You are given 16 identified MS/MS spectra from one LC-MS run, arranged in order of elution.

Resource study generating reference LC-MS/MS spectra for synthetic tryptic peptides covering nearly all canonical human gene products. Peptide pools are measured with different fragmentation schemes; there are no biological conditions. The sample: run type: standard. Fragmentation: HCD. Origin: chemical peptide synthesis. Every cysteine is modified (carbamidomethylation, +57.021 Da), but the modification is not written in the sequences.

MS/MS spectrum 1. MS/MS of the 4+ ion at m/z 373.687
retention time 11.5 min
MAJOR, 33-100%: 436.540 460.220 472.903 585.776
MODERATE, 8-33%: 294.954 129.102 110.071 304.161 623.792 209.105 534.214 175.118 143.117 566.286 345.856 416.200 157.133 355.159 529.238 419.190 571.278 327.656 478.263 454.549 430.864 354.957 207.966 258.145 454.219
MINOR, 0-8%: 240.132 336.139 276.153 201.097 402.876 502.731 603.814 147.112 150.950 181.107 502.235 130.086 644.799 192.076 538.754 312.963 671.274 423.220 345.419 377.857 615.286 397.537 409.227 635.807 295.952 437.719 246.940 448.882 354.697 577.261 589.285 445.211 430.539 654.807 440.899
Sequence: LAHIRTEHDDER
P(correct): 0.99
Not ruled out: none found
Chemical formula: C61H98N22O22 | Bond coverage: 9 of 11 | Neutral mass: 1490.719 Da
Ions assigned:
mz,ion
110.071,imm(H)
157.133,a2
175.118,y1
181.107,int(AH-28)
209.105,int(AH)
304.161,y2
327.656,y10^4+
336.139,y5^2+
345.419,y11^4+
419.190,y3
436.540,y10^3+
460.220,y11^3+
529.238,y8^2+
534.214,y4
577.261,y9-17^2+
585.776,y9^2+
671.274,y5

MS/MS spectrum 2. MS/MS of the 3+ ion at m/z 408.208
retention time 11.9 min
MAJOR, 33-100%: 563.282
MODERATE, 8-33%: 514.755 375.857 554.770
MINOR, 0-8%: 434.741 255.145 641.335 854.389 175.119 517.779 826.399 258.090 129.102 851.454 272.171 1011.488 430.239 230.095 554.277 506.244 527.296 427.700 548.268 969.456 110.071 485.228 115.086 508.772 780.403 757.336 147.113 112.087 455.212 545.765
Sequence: PPCARGGPSAPR
P(correct): 0.99
Not ruled out: none found
Chemical formula: C50H83N19O15S | Bond coverage: 8 of 11 | Neutral mass: 1221.602 Da
Ions assigned:
mz,ion
112.087,imm(R-17)
175.119,y1
230.095,int(PC-28)
255.145,y2-17
258.090,int(PC)
272.171,y2
375.857,y11^3+
430.239,y4
434.741,y9^2+
485.228,int(PCAR)
506.244,y10-17^2+
514.755,y10^2+
527.296,y5
554.277,y11-18^2+
554.770,y11-17^2+
563.282,y11^2+
641.335,y7
780.403,y8-17
851.454,y9-17

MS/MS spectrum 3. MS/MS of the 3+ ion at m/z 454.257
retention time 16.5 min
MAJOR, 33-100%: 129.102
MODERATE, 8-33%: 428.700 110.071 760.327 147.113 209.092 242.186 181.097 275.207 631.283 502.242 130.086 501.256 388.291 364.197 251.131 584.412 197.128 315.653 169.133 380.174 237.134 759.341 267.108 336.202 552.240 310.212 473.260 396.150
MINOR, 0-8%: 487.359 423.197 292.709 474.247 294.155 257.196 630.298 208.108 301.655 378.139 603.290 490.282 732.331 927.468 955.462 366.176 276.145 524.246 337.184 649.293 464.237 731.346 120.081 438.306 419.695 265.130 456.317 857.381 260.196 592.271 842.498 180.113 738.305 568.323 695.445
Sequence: QPGVHEEPVLKK
P(correct): 0.99
Not ruled out: none found
Chemical formula: C61H101N17O18 | Bond coverage: 8 of 11 | Neutral mass: 1359.749 Da
Ions assigned:
mz,ion
110.071,imm(H)
129.102,y1-18
130.086,y1-17
147.113,y1
169.133,int(PV-28)
197.128,int(PV)
208.108,b2-18
209.092,b2-17
237.134,int(VH)
242.186,int(LK)
251.131,b5-18^2+
257.196,y2-18
265.130,b3-18
267.108,int(HE)
275.207,y2
292.709,y5^2+
294.155,int(GVH)
310.212,int(PVL)
315.653,b6-18^2+
364.197,b4-18
366.176,int(VHE)
378.139,int(HEE-18)
380.174,b7-18^2+
388.291,y3
396.150,int(HEE)
423.197,int(GVHE)
428.700,b8-18^2+
438.306,int(PVLK)
487.359,y4
490.282,y8^2+
501.256,b5-18
502.242,b5-17
568.323,y10^2+
584.412,y5
630.298,b6-18
631.283,b6-17
649.293,int(PGVHEE)
695.445,y6-18
759.341,b7-18
760.327,b7-17
842.498,y7
857.381,b8-17
955.462,b9-18

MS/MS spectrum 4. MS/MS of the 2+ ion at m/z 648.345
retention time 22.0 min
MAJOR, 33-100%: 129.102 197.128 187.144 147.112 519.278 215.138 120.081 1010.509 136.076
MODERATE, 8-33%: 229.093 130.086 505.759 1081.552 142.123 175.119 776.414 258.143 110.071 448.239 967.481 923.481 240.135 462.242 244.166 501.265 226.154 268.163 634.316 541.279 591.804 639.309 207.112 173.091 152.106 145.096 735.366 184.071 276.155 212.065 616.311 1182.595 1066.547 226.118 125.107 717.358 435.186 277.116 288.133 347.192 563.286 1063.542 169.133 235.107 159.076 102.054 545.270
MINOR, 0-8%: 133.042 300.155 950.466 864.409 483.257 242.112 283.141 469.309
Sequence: LTASFEKATAEK
P(correct): 0.99
Not ruled out: none found
Chemical formula: C57H94N14O20 | Bond coverage: 10 of 11 | Neutral mass: 1294.675 Da
Ions assigned:
mz,ion
102.054,imm(E)
120.081,imm(F)
129.102,y1-18
130.086,y1-17
145.096,int(TA-28)
147.112,y1
159.076,int(AS)
173.091,int(TA)
187.144,a2
197.128,b2-18
207.112,int(SF-28)
215.138,b2
235.107,int(SF)
258.143,y2-18
268.163,b3-18
276.155,y2
277.116,int(FE)
347.192,y3
435.186,int(ASFE)
448.239,y4
462.242,y8^2+
501.265,y5-18
505.759,y9^2+
519.278,y5
541.279,y10^2+
591.804,y11^2+
776.414,y7
923.481,y8
1010.509,y9
1063.542,y10-18
1081.552,y10
1182.595,y11

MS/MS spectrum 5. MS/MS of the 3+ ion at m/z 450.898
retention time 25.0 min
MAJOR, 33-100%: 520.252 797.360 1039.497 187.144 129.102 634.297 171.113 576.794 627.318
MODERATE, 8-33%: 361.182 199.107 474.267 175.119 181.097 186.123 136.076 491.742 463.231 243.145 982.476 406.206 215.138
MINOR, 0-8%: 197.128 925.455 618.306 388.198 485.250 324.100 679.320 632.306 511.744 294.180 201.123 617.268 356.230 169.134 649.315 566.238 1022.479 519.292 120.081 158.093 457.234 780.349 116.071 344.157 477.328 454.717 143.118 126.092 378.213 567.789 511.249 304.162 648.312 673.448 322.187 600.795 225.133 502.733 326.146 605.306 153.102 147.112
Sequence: PTIGGKYCLGER
P(correct): 0.99
Not ruled out: none found
Chemical formula: C58H95N17O18S | Bond coverage: 11 of 11 | Neutral mass: 1349.672 Da
Ions assigned:
mz,ion
136.076,imm(Y)
158.093,y1-17
171.113,a2
175.119,y1
181.097,y3^2+
186.123,int(GK)
187.144,int(TI-28)
197.128,int(TI-18)
199.107,b2
215.138,int(TI)
243.145,int(GGK)
294.180,b3-18
304.162,y2
324.100,int(YC)
344.157,y3-17
356.230,int(IGGK)
361.182,y3
406.206,int(GGKY)
454.717,y7-17^2+
463.231,y7^2+
474.267,y4
491.742,y8^2+
511.249,y9-18^2+
511.744,y9-17^2+
520.252,y9^2+
567.789,y10-18^2+
576.794,y10^2+
617.268,y5-17
627.318,y11^2+
634.297,y5
797.360,y6
925.455,y7
982.476,y8
1022.479,y9-17
1039.497,y9

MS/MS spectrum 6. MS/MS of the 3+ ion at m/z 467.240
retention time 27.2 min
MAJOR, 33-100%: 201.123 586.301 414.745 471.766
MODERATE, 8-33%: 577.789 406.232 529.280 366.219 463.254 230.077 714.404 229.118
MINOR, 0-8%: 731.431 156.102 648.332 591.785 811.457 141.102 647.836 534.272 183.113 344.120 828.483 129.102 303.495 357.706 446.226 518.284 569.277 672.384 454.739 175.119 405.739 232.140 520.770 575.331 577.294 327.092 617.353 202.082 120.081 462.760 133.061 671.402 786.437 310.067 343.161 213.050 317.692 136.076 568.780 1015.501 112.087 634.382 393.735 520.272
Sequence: DINDNPPVFRGR
P(correct): 0.99
Not ruled out: none found
Chemical formula: C60H94N20O19 | Bond coverage: 8 of 11 | Neutral mass: 1398.698 Da
Ions assigned:
mz,ion
112.087,imm(R-17)
120.081,imm(F)
175.119,y1
201.123,a2
202.082,int(ND-28)
229.118,b2
230.077,int(ND)
232.140,y2
317.692,y5^2+
343.161,b3
344.120,int(NDN)
357.706,y6-17^2+
366.219,y6^2+
406.232,y7-17^2+
414.745,y7^2+
463.254,y8-17^2+
471.766,y8^2+
518.284,y4-17
520.272,y9-18^2+
520.770,y9-17^2+
529.280,y9^2+
577.294,y10-18^2+
577.789,y10-17^2+
586.301,y10^2+
617.353,y5-17
634.382,y5
714.404,y6-17
731.431,y6
811.457,y7-17
828.483,y7

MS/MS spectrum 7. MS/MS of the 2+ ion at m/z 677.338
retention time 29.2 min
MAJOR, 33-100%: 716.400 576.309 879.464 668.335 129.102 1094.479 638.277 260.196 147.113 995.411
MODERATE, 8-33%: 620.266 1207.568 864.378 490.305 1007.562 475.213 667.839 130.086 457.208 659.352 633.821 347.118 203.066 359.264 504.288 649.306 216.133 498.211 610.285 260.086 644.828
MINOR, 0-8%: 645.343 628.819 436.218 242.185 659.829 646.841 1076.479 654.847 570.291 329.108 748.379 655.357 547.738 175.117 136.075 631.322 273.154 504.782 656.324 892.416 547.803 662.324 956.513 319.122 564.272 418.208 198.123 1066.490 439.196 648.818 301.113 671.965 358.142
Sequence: SDGSKYPEMVLK
P(correct): 0.99
Not ruled out: none found
Chemical formula: C59H96N14O20S | Bond coverage: 10 of 11 | Neutral mass: 1352.661 Da
Ions assigned:
mz,ion
129.102,y1-18
130.086,y1-17
136.075,imm(Y)
147.113,y1
198.123,int(SK-18)
203.066,b2
216.133,int(SK)
242.185,y2-18
260.086,b3
260.196,y2
273.154,int(GSK)
319.122,a4
329.108,b4-18
347.118,b4
358.142,int(PEM)
359.264,y3
436.218,int(GSKY)
457.208,b5-18
475.213,b5
490.305,y4
498.211,b9^2+
504.288,y8^2+
547.738,b10^2+
547.803,y9^2+
570.291,int(PEMVL)
576.309,y10^2+
610.285,a6
620.266,b6-18
633.821,y11^2+
638.277,b6
668.335,precursor-18^2+
716.400,y6
864.378,b8
879.464,y7
995.411,b9
1007.562,y8
1066.490,a10
1076.479,b10-18
1094.479,b10
1207.568,b11

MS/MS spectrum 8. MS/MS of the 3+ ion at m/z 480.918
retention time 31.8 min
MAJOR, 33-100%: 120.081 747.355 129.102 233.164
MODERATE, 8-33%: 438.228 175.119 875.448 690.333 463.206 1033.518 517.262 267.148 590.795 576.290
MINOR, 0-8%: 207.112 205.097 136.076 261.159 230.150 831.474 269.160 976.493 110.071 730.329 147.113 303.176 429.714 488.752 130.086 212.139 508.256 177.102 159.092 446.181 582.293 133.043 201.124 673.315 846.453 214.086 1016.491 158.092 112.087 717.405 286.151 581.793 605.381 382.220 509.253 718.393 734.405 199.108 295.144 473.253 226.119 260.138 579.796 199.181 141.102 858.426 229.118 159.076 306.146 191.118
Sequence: LFFGTKGNLCQR
P(correct): 0.99
Not ruled out: none found
Chemical formula: C64H101N19O17S | Bond coverage: 10 of 11 | Neutral mass: 1439.732 Da
Ions assigned:
mz,ion
112.087,imm(R-17)
120.081,imm(F)
133.043,imm(C(cam))
158.092,y1-17
159.076,int(GT)
175.119,y1
177.102,int(FG-28)
205.097,int(FG)
212.139,int(TK-18)
230.150,int(TK)
233.164,a2
261.159,b2
267.148,int(FF-28)
286.151,y2-17
295.144,int(FF)
303.176,y2
306.146,int(FGT)
429.714,y7-17^2+
438.228,y7^2+
446.181,y3-17
463.206,y3
488.752,y8^2+
508.256,y9-18^2+
517.262,y9^2+
576.290,y4
581.793,y10-18^2+
582.293,y10-18^2+ iso1
590.795,y10^2+
690.333,y5
730.329,y6-17
747.355,y6
858.426,y7-17
875.448,y7
976.493,y8
1016.491,y9-17
1033.518,y9

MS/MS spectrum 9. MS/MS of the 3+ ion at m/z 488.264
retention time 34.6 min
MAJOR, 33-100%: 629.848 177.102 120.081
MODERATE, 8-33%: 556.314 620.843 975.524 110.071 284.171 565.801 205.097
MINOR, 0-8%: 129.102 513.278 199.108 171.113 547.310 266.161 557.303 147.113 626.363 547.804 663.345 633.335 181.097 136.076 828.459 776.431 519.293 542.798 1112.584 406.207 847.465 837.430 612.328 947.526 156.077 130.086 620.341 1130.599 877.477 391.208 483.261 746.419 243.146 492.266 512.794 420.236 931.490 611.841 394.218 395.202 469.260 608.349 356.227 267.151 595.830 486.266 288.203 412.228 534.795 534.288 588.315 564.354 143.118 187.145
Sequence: GFFSRLELTQHK
P(correct): 0.99
Not ruled out: none found
Chemical formula: C67H103N19O18 | Bond coverage: 9 of 11 | Neutral mass: 1461.770 Da
Ions assigned:
mz,ion
110.071,imm(H)
120.081,imm(F)
129.102,y1-18
130.086,y1-17
147.113,y1
177.102,a2
205.097,b2
266.161,y2-18
284.171,y2
391.208,int(FSR)
394.218,y3-18
395.202,y3-17
412.228,y3
420.236,y10^3+
469.260,y11^3+
486.266,int(SRLE)
512.794,y8^2+
513.278,y4
547.310,y9-18^2+
547.804,y9-17^2+
556.314,y9^2+
608.349,y5-18
620.843,y10-18^2+
626.363,y5
629.848,y10^2+
837.430,b7

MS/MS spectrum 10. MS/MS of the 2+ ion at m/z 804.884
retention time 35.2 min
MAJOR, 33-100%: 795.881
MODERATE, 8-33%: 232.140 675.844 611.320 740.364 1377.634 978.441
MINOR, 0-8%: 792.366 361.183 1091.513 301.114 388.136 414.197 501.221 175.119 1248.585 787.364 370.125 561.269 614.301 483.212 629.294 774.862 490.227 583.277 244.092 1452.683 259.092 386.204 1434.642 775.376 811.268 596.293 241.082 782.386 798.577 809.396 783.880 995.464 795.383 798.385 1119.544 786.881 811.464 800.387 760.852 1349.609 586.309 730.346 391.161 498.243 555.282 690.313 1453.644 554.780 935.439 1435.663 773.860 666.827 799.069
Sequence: EEELLWYREEGR
P(correct): 0.99
Not ruled out: none found
Chemical formula: C71H105N19O24 | Bond coverage: 10 of 11 | Neutral mass: 1607.753 Da
Ions assigned:
mz,ion
175.119,y1
232.140,y2
241.082,b2-18
259.092,b2
361.183,y3
370.125,b3-18
388.136,b3
483.212,b4-18
490.227,y4
498.243,y7^2+
501.221,b4
554.780,y8^2+
555.282,y8^2+ iso1
586.309,a5
596.293,b5-18
611.320,y9^2+
614.301,b5
629.294,y5-17
666.827,y10-18^2+
675.844,y10^2+
740.364,y11^2+
792.366,y6-17
795.881,precursor-18^2+
800.387,b6
809.396,y6
978.441,y7-17
995.464,y7
1091.513,y8-17
1119.544,b8
1248.585,b9
1377.634,b10
1434.642,b11

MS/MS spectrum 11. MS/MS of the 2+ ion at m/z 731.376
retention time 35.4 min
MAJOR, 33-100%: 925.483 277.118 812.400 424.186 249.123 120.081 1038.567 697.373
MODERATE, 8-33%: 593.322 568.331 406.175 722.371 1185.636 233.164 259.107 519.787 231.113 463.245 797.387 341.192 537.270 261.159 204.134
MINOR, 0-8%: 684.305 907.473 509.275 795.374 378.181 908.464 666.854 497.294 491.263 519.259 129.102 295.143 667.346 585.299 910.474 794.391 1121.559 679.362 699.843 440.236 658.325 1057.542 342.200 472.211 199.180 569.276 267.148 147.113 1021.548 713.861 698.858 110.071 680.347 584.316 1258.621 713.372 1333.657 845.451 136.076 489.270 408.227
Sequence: EFFIIDEARHGK
P(correct): 0.99
Not ruled out: none found
Chemical formula: C67H100N18O19 | Bond coverage: 11 of 11 | Neutral mass: 1460.737 Da
Ions assigned:
mz,ion
110.071,imm(H)
120.081,imm(F)
129.102,y1-18
147.113,y1
204.134,y2
233.164,int(FI-28)
249.123,a2
259.107,b2-18
261.159,int(FI)
267.148,int(FF-28)
277.118,b2
295.143,int(FF)
341.192,y3
342.200,int(IID)
406.175,b3-18
408.227,int(FFI)
424.186,b3
463.245,y8^2+
472.211,int(DEAR)
489.270,int(FIID)
497.294,y4
509.275,a4
519.259,b4-18
519.787,y9^2+
537.270,b4
568.331,y5
584.316,y10-18^2+
593.322,y10^2+
658.325,b11^2+
666.854,y11^2+
679.362,y6-18
680.347,y6-17
697.373,y6
722.371,precursor-18^2+
794.391,y7-18
795.374,y7-17
812.400,y7
907.473,y8-18
908.464,y8-17
925.483,y8
1021.548,y9-17
1038.567,y9
1121.559,b9
1185.636,y10
1258.621,b10

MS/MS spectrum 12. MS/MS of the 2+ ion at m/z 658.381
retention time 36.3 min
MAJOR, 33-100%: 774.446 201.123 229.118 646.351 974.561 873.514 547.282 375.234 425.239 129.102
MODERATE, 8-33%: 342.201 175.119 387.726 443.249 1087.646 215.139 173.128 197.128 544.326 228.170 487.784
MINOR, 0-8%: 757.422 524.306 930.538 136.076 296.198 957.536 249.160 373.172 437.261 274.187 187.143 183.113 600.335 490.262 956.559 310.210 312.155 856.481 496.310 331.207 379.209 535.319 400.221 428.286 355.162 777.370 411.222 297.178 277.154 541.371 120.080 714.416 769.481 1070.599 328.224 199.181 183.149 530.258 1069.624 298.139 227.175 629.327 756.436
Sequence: DLLTVKVGDTVR
P(correct): 0.99
Not ruled out: none found
Chemical formula: C57H102N16O19 | Bond coverage: 10 of 11 | Neutral mass: 1314.747 Da
Ions assigned:
mz,ion
175.119,y1
187.143,int(LT-28)
197.128,int(LT-18)
199.181,int(LL-28)
201.123,a2
215.139,int(LT)
227.175,int(LL)
228.170,int(VK)
229.118,b2
274.187,y2
310.210,int(LLT-18)
328.224,int(LLT)
342.201,b3
373.172,int(VGDT)
375.234,y3
379.209,y7-17^2+
387.726,y7^2+
400.221,int(KVGD)
425.239,b4-18
428.286,int(TVKV)
437.261,y8^2+
443.249,b4
487.784,y9^2+
490.262,y4
524.306,b5-18
530.258,y5-17
535.319,y10-18^2+
544.326,y10^2+
547.282,y5
629.327,y6-17
646.351,y6
756.436,y7-18
757.422,y7-17
769.481,b7
774.446,y7
856.481,y8-17
873.514,y8
956.559,y9-18
957.536,y9-17
974.561,y9
1087.646,y10

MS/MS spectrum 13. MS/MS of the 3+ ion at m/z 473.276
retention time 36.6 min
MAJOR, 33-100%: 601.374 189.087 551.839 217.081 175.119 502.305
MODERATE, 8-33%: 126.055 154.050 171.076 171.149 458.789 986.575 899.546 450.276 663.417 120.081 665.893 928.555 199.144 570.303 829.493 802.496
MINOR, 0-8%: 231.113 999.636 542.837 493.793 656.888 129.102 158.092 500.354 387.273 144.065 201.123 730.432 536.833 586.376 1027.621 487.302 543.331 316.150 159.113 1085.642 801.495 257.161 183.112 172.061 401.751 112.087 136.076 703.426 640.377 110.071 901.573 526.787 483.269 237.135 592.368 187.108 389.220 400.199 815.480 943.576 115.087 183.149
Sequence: SEVVSPRYLLVR
P(correct): 0.99
Not ruled out: none found
Chemical formula: C64H108N18O18 | Bond coverage: 9 of 11 | Neutral mass: 1416.806 Da
Ions assigned:
mz,ion
112.087,imm(R-17)
136.076,imm(Y)
158.092,y1-17
159.113,int(VS-28)
171.149,int(VV-28)
175.119,y1
187.108,int(VS)
189.087,a2
199.144,int(VV)
217.081,b2
257.161,y2-17
316.150,b3
387.273,y3
401.751,y6-17^2+
450.276,y7-17^2+
458.789,y7^2+
493.793,y8-17^2+
500.354,y4
502.305,y8^2+
542.837,y9-18^2+
543.331,y9-17^2+
551.839,y9^2+
592.368,y10-18^2+
601.374,y10^2+
656.888,y11-18^2+
663.417,y5
665.893,y11^2+
802.496,y6-17
899.546,y7-17
986.575,y8-17
1085.642,y9-17

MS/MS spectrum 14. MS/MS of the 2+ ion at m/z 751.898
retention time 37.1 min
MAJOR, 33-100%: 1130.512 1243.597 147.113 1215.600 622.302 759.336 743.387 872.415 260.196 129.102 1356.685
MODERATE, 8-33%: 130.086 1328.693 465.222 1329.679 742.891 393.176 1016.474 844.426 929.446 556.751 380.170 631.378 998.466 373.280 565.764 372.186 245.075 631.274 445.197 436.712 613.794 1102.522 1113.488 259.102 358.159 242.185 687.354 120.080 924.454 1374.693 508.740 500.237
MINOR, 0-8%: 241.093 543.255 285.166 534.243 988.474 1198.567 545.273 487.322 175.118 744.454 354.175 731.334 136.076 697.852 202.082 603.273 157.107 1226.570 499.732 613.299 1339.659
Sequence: RQCWQLGSNLLK
P(correct): 0.99
Not ruled out: none found
Chemical formula: C65H107N21O18S | Bond coverage: 10 of 11 | Neutral mass: 1501.781 Da
Ions assigned:
mz,ion
129.102,y1-18
130.086,y1-17
147.113,y1
202.082,int(SN)
241.093,int(GSN-18)
242.185,y2-18
259.102,int(GSN)
260.196,y2
285.166,b2
372.186,int(LGSN)
373.280,y3
436.712,b6^2+
445.197,b3
465.222,b7^2+
487.322,y4
499.732,b8-18^2+
508.740,b8^2+
556.751,b9-18^2+
565.764,b9^2+
613.299,b10-18^2+
613.794,b10-17^2+
622.302,b10^2+
631.274,b4
631.378,y6
742.891,precursor-18^2+
743.387,precursor-17^2+
744.454,y7
759.336,b5
844.426,a6
872.415,b6
929.446,b7
988.474,a8
998.466,b8-18
1016.474,b8
1102.522,a9
1113.488,b9-17
1130.512,b9
1215.600,a10
1226.570,b10-17
1243.597,b10
1328.693,y11-18
1329.679,y11-17
1339.659,b11-17
1356.685,b11

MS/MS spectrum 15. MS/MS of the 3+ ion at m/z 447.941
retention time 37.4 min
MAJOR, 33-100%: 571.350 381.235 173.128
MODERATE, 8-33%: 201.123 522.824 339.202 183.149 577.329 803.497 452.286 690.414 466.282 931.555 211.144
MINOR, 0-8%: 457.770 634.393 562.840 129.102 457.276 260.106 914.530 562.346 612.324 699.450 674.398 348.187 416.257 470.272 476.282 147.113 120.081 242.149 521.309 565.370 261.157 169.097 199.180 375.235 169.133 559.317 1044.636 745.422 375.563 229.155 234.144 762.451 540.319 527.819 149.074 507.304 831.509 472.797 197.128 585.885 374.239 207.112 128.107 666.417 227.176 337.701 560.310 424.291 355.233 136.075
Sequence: SLPLQLITKNSK
P(correct): 0.99
Not ruled out: none found
Chemical formula: C60H108N16O18 | Bond coverage: 10 of 11 | Neutral mass: 1340.801 Da
Ions assigned:
mz,ion
129.102,y1-18
147.113,y1
173.128,a2
183.149,int(LP-28)
199.180,int(LI-28)
201.123,b2
211.144,int(LP)
227.176,int(LI)
234.144,y2
242.149,int(LQ)
339.202,int(PLQ)
348.187,y3
355.233,int(LQL)
381.235,y10^3+
452.286,int(LPLQ)
457.276,y8-18^2+
457.770,y8-17^2+
466.282,y8^2+
476.282,y4
521.309,b5-18
522.824,y9^2+
559.317,y5-18
562.346,y10-18^2+
562.840,y10-17^2+
565.370,int(PLQLI)
571.350,y10^2+
577.329,y5
634.393,b6-18
666.417,int(PLQLIT)
690.414,y6
803.497,y7
914.530,y8-17
931.555,y8
1044.636,y9

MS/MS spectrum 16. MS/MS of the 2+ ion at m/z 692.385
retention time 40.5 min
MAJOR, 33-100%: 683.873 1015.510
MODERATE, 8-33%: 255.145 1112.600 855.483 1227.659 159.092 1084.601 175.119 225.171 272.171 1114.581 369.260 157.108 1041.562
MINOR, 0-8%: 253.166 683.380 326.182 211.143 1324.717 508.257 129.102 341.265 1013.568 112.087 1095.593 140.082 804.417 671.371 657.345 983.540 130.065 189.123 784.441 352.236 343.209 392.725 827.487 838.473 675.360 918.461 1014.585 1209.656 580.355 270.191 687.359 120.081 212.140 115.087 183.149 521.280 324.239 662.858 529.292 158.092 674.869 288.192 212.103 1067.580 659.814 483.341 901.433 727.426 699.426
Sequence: RLVPNFGAWAPR
P(correct): 0.99
Not ruled out: none found
Chemical formula: C65H98N20O14 | Bond coverage: 11 of 11 | Neutral mass: 1382.755 Da
Ions assigned:
mz,ion
112.087,imm(R-17)
120.081,imm(F)
157.108,y1-18
158.092,y1-17
159.092,imm(W)
175.119,y1
212.103,int(PN)
253.166,b2-17
255.145,y2-17
270.191,b2
272.171,y2
326.182,y3-17
341.265,a3
343.209,y3
352.236,b3-17
369.260,b3
392.725,b7^2+
508.257,y9^2+
521.280,b9^2+
529.292,y4
580.355,b5
657.345,y6
683.380,precursor-18^2+
683.873,precursor-17^2+
699.426,a6
727.426,b6
784.441,b7
804.417,y7
827.487,a8
855.483,b8
901.433,y8-17
918.461,y8
1013.568,a9
1015.510,y9
1041.562,b9
1084.601,a10
1112.600,b10
1114.581,y10
1209.656,b11
1227.659,y11